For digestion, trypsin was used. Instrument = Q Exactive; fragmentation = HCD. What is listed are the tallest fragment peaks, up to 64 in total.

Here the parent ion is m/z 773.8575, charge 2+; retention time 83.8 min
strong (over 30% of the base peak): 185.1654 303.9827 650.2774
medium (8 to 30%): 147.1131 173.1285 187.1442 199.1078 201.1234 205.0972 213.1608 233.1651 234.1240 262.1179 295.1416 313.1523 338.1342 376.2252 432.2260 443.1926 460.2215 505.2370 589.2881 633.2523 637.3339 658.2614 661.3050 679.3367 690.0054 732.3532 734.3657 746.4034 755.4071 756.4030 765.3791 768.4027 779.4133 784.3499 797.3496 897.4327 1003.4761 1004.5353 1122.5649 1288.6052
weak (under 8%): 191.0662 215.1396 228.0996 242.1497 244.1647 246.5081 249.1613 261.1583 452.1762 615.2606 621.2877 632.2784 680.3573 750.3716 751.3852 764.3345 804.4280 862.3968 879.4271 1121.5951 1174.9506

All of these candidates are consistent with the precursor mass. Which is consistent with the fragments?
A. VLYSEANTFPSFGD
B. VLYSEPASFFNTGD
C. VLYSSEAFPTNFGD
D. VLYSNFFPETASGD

C, that is, VLYSSEAFPTNFGD.

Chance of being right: 99%
Assigned peaks: a2 at 185.1654; y2 at 191.0662; b2 at 213.1608; internal PTN-18 at 295.1416; internal PTN at 313.1523; y3 at 338.1342; b3 at 376.2252; y4 at 452.1762; internal FPTN at 460.2215; y6-18 at 632.2784; y6-17 at 633.2523; y6 at 650.2774; b6 at 679.3367; b7-18 at 732.3532; b7 at 750.3716; y7 at 797.3496; b8-18 at 879.4271; b8 at 897.4327